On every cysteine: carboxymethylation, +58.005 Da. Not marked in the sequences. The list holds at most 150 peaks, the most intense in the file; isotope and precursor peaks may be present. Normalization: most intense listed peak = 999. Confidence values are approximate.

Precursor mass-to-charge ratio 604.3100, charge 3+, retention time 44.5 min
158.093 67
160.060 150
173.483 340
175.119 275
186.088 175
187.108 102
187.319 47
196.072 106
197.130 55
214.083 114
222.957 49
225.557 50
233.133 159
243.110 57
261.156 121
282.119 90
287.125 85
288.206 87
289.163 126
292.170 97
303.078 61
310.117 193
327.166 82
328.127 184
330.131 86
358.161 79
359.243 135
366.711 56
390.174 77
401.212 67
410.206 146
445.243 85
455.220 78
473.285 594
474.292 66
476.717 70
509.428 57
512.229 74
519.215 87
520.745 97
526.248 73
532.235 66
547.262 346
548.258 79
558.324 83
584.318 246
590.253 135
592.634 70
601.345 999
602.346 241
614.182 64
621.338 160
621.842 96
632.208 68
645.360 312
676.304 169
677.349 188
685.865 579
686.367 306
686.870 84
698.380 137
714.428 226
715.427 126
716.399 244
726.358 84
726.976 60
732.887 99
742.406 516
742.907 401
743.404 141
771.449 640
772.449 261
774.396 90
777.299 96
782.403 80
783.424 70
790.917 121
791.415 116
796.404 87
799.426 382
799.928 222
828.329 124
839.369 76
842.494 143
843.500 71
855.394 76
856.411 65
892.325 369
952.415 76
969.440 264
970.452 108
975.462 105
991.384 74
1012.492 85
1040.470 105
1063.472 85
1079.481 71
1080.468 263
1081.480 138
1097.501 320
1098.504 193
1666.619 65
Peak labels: 175.12 y1 +R | 288.21 y2 +L | 359.24 y3 +A | 473.29 y4 +N | 601.35 y5 +Q | 714.43 y6 +L | 771.45 y7 +G | 842.49 y8 +A | 621.34 y11^2 +REN | 685.87 y12^2 +E | 742.41 y13^2 +L | 799.43 y14^2 +N | 214.08 b2 +[Formyl]-NA | 328.13 b3 +N | 726.36 b6 +LER | 855.39 b7 +E | 969.44 b8 +N | 1040.47 b9 +A | 520.75 b9^2 | 1097.50 b10 +G | 158.09 y1-NH3 | 584.32 y5-NH3 | 677.35 y12-NH3^2 | 790.92 y14-NH3^2 | 196.07 b2-H2O | 310.12 b3-H2O | 952.42 b8-NH3 | 476.72 b8-NH3^2 | 512.23 b9-NH3^2 | 1079.48 b10-H2O | 1080.47 b10-NH3 | 186.09 a2 | 243.11 QN internal | 474.29 y4 13C | 602.35 y5 13C | 621.84 y11^2 13C | 686.37 y12^2 13C | 686.87 y12^2 13C2 | 715.43 y6 13C | 742.91 y13^2 13C | 743.40 y13^2 13C2 | 772.45 y7 13C | 791.42 y14-NH3^2 13C | 799.93 y14^2 13C | 843.50 y8 13C | 970.45 b8 13C | 1081.48 b10-NH3 13C | 1098.50 b10 13C
Proposed peptide: [Formyl]-NANLERENAGLQNALR, probability 0.80
Precursor neutral mass: 1809.908 Da

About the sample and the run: Taxon: Mytilus edulis. Digestion of the proteins employed trypsin. Acquisition instrument: Orbitrap Fusion.